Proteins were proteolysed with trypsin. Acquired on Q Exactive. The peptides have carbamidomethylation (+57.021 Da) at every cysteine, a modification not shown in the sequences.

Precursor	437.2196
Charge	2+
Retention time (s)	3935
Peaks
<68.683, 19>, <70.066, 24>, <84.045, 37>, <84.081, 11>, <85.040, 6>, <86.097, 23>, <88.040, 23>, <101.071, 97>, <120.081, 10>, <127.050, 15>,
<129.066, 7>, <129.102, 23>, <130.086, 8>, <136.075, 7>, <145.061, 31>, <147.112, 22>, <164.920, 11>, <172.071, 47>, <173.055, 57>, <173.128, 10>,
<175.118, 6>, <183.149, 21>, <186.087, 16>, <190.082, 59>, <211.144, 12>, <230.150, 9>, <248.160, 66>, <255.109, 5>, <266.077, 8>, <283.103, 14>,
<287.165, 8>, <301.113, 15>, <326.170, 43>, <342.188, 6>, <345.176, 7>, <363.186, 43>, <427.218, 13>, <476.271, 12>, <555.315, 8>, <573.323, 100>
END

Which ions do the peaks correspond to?
immonium P (70.066), immonium Q-NH3 (84.045), immonium K-NH3 (84.081), immonium L/I (86.097), a1 (88.040), immonium Q (101.071), y1-H2O (129.102), y1-NH3 (130.086), a2 (145.061), y1 (147.112), b2 (173.055), internal PI-CO (183.149), internal GQ (186.087), internal PI (211.144), y2-H2O (230.150), y2 (248.160), b3-H2O (283.103), y5(2+) (287.165), b3 (301.113), internal PID (326.170), y6-H2O(2+) (342.188), y3-H2O (345.176), y3 (363.186), internal PIDT (427.218), y4 (476.271), y5-H2O (555.315), y5 (573.323)

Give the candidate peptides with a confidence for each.
DGQPIDTK
How sure: 99%

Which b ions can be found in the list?
b2 and b3.